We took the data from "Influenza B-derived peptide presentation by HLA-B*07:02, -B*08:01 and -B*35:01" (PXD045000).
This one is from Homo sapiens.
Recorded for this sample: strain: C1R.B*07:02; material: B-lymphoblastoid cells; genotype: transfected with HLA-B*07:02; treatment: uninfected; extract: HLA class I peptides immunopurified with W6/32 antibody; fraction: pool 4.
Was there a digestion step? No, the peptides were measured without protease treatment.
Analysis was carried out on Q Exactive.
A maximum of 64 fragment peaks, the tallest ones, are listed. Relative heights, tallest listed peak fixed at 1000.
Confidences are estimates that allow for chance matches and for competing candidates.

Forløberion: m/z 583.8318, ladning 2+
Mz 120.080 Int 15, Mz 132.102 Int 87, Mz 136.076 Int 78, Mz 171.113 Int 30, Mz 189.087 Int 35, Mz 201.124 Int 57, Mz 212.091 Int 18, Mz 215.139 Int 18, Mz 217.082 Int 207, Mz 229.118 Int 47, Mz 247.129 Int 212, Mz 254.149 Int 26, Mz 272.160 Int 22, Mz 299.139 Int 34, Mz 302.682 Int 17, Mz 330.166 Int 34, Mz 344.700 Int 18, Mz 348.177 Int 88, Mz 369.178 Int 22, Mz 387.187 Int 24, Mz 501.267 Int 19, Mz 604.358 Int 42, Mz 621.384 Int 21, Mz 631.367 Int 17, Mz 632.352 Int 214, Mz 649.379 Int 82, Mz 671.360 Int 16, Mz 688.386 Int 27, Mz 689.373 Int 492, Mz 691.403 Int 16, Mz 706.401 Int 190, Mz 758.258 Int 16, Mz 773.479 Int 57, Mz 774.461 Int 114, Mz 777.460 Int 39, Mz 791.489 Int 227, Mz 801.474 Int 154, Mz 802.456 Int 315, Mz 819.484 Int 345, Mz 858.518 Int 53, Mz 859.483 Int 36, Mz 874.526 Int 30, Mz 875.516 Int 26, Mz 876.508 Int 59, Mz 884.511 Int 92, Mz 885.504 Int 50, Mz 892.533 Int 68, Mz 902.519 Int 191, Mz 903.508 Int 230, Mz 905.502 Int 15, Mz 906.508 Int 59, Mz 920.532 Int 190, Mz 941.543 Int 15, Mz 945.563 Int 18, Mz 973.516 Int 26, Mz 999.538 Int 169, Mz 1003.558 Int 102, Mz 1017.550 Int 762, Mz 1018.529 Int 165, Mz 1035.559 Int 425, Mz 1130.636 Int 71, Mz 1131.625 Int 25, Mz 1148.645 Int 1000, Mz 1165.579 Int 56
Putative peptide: QPRGPLGLTDL
P(correct): 99%
Mods: none
Molecular formula: C51H87N15O16
Calculated mass: 1165.6455 Da
Error: +3.0 ppm
Explained intensity: 67%
Bond coverage: 7 of 10
Protein: Ubiquitin carboxyl-terminal hydrolase MINDY-1 (MINDY1, Q8N5J2)
Position in protein: 403-413
Species: Homo sapiens
Precursor neutral mass: 1165.649 Da
Explained peaks:
ion	m/z
y1	132.102
int(LG)	171.113
int(TD-CO)	189.087
int(LT)	215.139
int(TD)	217.082
y2-H2O	229.118
y2	247.129
int(GLT-H2O)	254.149
int(GLT)	272.160
y3-H2O	330.166
b7-H2O^2	344.700
y3	348.177
int(GLTD)	387.187
a6	621.384
y6	631.367
b6-NH3	632.352
b6	649.379
b7-H2O	688.386
b7-NH3	689.373
b7	706.401
a8	791.489
b8-H2O	801.474
b8-NH3	802.456
b8	819.484
a9	892.533
b9-H2O	902.519
b9-NH3	903.508
b9	920.532
y9	941.543
b10-H2O	1017.550
b10-NH3	1018.529
b10	1035.559